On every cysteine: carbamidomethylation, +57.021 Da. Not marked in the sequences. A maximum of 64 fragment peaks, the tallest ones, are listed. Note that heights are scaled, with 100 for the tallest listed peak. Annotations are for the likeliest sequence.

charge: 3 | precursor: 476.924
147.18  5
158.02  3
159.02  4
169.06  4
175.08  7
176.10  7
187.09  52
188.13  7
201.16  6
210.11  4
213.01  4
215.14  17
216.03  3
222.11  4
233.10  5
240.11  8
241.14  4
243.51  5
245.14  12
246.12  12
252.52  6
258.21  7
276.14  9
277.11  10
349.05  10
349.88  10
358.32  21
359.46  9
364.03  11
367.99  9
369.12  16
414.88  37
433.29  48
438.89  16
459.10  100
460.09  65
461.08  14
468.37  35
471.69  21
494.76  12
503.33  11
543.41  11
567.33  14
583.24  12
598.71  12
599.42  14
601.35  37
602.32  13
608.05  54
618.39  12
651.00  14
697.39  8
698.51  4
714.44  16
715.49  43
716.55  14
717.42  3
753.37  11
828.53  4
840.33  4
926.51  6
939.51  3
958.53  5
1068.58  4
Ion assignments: 147.18 y1 +K, 276.14 y2 +E, 503.33 y4 +KV, 618.39 y5 +D, 715.49 y6 +P, 828.53 y7 +L, 414.88 y7²⁺, 277.11 y7³⁺, 543.41 y9²⁺ +KE, 608.05 y10²⁺ +E, 438.89 y11³⁺ +V, 215.14 b2 +DV, 601.35 b5 +EKE, 714.44 b6 +L, 926.51 b8 +PD, 258.21 y2-H2O, 583.24 b5-H2O, 187.09 a2, 697.39 b6-NH3 or y6-H2O, 602.32 b5+i, 716.55 y6+i
What it could be:
1) DVEKELPDKVEK, probability 99%
Mods: none
Matched intensity: 41%
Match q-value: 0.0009
Protein: Transcription regulatory protein SNF2 (SNF2, P22082)
Order taken from the database: K4-E5, K9-V10

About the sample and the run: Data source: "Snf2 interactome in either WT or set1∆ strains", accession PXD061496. The analysed material came from Saccharomyces cerevisiae. Experimental condition: material: Snf2-GFP affinity purification; extract: GFP nanobody pull-down, in-gel trypsin digest. For digestion, trypsin was used. The spectra were recorded on Orbitrap Fusion. Fragment masses are of low resolution, good to about 0.5 m/z.